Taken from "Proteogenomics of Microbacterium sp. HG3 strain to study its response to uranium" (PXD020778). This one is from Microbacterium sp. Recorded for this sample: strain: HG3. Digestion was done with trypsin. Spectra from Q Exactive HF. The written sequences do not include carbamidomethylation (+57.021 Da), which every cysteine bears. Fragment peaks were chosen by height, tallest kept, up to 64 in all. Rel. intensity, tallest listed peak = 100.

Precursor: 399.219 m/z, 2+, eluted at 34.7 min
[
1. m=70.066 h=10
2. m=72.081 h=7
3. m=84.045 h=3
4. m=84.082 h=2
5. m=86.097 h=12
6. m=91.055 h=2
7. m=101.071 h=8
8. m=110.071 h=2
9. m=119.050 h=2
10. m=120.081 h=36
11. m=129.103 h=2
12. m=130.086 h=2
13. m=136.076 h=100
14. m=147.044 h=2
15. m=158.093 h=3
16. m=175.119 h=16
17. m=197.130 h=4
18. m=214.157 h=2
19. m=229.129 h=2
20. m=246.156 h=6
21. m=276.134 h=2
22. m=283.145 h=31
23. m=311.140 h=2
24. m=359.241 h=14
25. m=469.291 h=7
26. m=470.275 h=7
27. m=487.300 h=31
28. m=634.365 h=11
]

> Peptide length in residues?
7 residues.

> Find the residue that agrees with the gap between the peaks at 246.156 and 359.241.
The difference is 113.085, which corresponds to leucine or isoleucine (L/I), residue mass 113.084.

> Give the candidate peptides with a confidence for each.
{"YAGFLAR": 0.95}

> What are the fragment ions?
86.10: imm(L/I)
120.08: imm(F)
136.08: imm(Y)
158.09: y1-NH3
175.12: y1
229.13: y2-NH3
246.16: y2
276.13: internal-AGF
359.24: y3
634.37: y6

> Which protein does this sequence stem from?
Carrier domain-containing protein (MLI01_02680, A0A4Y4B642, Microbacterium maritypicum), residues 421 to 427.

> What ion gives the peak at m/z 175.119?
Ion y1 is the peak at m/z 175.119: the last residue (R), charge 1+.